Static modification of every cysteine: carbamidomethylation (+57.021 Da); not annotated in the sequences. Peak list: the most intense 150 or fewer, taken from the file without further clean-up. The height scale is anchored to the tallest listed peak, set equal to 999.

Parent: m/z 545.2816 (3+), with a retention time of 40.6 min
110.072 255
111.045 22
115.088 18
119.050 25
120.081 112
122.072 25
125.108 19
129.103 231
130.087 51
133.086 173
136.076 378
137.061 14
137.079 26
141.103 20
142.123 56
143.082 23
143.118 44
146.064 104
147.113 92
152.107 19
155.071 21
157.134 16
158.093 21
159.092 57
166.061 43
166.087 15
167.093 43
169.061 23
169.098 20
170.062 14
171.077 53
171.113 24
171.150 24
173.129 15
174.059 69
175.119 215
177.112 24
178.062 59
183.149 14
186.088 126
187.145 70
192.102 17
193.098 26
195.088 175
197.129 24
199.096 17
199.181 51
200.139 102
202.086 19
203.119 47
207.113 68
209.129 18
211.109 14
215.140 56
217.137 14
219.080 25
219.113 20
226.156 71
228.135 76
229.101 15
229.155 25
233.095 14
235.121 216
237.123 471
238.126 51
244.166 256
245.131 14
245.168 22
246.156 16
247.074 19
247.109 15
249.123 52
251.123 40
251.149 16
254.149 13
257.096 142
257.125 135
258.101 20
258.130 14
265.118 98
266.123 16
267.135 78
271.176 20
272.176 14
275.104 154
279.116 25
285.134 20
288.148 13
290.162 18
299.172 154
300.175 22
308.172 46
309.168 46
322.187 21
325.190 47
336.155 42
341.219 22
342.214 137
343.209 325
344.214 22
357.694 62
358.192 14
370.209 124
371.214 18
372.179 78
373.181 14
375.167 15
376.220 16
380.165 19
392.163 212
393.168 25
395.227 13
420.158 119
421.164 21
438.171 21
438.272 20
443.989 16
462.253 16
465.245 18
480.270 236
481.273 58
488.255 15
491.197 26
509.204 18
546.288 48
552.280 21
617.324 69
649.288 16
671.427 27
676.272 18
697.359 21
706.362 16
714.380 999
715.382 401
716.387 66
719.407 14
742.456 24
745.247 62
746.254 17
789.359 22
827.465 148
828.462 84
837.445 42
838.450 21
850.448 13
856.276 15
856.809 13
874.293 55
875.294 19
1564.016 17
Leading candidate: (ac)-MTYAANILPHHPAR [very strong, 99%]
PTMs: acetylation on the N-terminus | Bond coverage: 11 of 13 | Protein: Acid-sensing ion channel 1 (ASIC1, P78348) | Species: Homo sapiens
Peak identities:
y_1	175.119
y_2	246.156
y_3	343.209
y_4	480.270
y_5	617.324
y_5++	309.168
y_6	714.380
y_6++	357.694
y_7	827.465
b_1	174.059
b_2	275.104
b_3	438.171
b_4	509.204
y_1-NH3	158.093
y_6-NH3	697.359
b_2-H2O	257.096
b_3-H2O	420.158
b_4-H2O	491.197
b_6-H2O	676.272
b_7-H2O	789.359
a_1	146.064
a_2	247.109
AA-CO internal	115.088
PA-CO internal	141.103
AA internal	143.082
PA internal	169.098
AN internal	186.088
NI-CO internal	200.139
NI internal	228.135
PH internal	235.121
TY-CO internal	237.123
AAN internal	257.125
TY internal	265.118
ANI internal	299.172
TYA internal	336.155
NIL internal	341.219
AANI internal	370.209
PHH internal	372.179
NILP internal	438.272
imm(H)	110.072
imm(Y)	136.076
imm(Y) 13C	137.079
TY-CO internal 13C	238.126
b_2-H2O 13C	258.101
AAN internal 13C	258.130
TY internal 13C	266.123
ANI internal 13C	300.175
y_3 13C	344.214
y_6++ 13C	358.192
AANI internal 13C	371.214
PHH internal 13C	373.181
b_3-H2O 13C	421.164
y_4 13C	481.273
y_6 13C	715.382
y_6 13C2	716.387
y_7 13C	828.462

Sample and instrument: Sample source (organism): Homo sapiens. Frag. method: HCD.